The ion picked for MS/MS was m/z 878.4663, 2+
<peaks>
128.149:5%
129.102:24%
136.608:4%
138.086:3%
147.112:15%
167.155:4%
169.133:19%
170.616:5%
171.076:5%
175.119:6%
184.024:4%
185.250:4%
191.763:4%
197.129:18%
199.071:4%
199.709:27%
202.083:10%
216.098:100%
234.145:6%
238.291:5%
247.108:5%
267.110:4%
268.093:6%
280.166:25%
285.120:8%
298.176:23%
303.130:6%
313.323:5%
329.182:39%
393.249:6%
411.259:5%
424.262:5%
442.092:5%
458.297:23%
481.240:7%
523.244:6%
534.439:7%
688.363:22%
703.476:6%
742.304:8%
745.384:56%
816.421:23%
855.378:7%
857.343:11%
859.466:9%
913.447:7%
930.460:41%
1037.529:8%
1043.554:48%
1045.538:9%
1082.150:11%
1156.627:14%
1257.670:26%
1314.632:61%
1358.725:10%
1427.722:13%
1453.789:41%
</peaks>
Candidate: NSTPVTIINAGPQQTSK
Match probability: 0.99
Modified residues: none | Monoisotopic mass: 1754.9163 Da | Precursor error: +1.0 ppm | Share of listed intensity explained: 46% | Backbone bonds with an ion: 11 of 16 | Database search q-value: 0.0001 | Stretches of unproven order: N1-S2, P4-V5, P12-T15
What each peak is:
745.38	y7
1043.55	y10
1453.79	y14
930.46	y9
1257.67	y12
280.17	internal-TPV-18
129.10	y1-18
298.18	internal-TPV
816.42	y8
688.36	y6
147.11	y1
1156.63	y11
202.08	b2
285.12	b3-18
481.24	b5-18
913.45	y9-17
234.15	y2
303.13	b3
411.26	internal-PVTI

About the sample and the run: Material from Schistosoma mansoni was analysed. Sample conditions: material: esophageal fragment; time: adult, 45 days after mouse infection. Enzyme: trypsin.